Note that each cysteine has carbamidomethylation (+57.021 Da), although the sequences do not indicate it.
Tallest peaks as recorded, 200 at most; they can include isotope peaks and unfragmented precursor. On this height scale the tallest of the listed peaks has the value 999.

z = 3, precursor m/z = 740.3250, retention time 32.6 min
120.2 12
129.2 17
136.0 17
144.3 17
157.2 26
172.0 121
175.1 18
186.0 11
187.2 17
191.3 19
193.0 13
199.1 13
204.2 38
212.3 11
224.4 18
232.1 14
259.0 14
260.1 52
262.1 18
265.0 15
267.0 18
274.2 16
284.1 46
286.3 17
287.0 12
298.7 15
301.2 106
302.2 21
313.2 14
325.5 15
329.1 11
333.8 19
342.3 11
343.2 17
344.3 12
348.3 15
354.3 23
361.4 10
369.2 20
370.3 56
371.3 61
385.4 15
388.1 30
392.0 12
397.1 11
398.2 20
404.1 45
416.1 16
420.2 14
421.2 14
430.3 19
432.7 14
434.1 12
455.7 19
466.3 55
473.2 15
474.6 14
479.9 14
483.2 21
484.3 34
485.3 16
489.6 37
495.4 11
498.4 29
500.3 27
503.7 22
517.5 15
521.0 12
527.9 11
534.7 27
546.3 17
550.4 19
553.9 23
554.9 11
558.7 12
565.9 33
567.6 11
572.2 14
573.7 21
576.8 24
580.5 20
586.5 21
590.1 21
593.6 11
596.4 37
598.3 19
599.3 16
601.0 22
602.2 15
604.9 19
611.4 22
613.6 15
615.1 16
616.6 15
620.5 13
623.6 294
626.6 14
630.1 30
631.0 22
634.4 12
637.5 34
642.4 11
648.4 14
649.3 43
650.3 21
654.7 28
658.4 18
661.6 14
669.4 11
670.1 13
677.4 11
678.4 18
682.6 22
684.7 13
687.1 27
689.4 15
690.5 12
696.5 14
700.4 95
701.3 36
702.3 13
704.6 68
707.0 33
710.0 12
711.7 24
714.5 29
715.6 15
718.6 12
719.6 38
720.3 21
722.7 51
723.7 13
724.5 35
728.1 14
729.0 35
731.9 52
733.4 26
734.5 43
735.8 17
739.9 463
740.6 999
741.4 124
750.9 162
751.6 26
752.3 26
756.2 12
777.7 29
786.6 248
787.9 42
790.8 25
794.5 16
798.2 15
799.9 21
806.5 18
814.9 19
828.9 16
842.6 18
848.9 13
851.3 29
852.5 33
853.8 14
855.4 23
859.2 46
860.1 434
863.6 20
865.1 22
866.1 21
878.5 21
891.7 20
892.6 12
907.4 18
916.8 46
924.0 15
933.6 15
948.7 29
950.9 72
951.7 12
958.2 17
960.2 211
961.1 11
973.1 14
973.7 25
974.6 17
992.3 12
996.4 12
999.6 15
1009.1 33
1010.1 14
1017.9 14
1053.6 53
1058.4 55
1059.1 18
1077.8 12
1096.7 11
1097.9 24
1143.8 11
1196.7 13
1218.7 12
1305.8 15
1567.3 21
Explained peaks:
172.0	b2+
204.2	y2+
284.1	b3-NH3+
301.2	b3+
388.1	b4+
404.1	y4+
700.4	y13++
734.5	precursor-H2O+++
750.9	y14++
786.6	y15++
860.1	y16++
916.8	y17++
950.9	y18-H2O++
960.2	y18++
Putative peptide: NGESLFATSCSGCHGHLAEGK
Conf.: near certain
Competing matches: nothing close
Molecular formula: C90H139N29O33S2
Calculated mass: 2217.9532 Da
Explained intensity: 23%
Bond coverage: 9 of 20
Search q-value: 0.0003
Observed mass: 2217.953 Da

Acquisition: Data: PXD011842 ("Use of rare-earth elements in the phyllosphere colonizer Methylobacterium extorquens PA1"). The specimen is from Methylorubrum extorquens PA1. Recorded for this sample: strain: PA1; material: bacterial cells. Digestion: trypsin. The peptide ions were fragmented by HCD; the mass spectrometer was Orbitrap Fusion. Fragment masses are of low resolution, good to about 0.5 m/z.